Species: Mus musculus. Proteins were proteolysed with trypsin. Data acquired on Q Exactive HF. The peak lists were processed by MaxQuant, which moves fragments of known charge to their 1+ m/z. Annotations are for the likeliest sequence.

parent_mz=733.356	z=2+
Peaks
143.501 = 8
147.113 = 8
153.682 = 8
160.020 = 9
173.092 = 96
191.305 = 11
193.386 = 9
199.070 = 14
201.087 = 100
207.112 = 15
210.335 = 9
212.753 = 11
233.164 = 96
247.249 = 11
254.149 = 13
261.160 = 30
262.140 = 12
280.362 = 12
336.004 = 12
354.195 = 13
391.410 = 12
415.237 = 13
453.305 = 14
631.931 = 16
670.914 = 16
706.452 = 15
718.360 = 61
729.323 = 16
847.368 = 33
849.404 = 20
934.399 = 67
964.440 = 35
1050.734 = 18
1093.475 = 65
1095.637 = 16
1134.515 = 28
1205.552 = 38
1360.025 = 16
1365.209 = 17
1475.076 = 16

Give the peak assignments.
y1 = 147.113 | a2 = 233.164 | b2 = 261.160 | y2 = 262.140 | b4-H2O = 415.237 | y7 = 847.368 | y8 = 934.399 | y10 = 1134.515 | y11 = 1205.552

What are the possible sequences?
FIATVSPEEETDK (99%)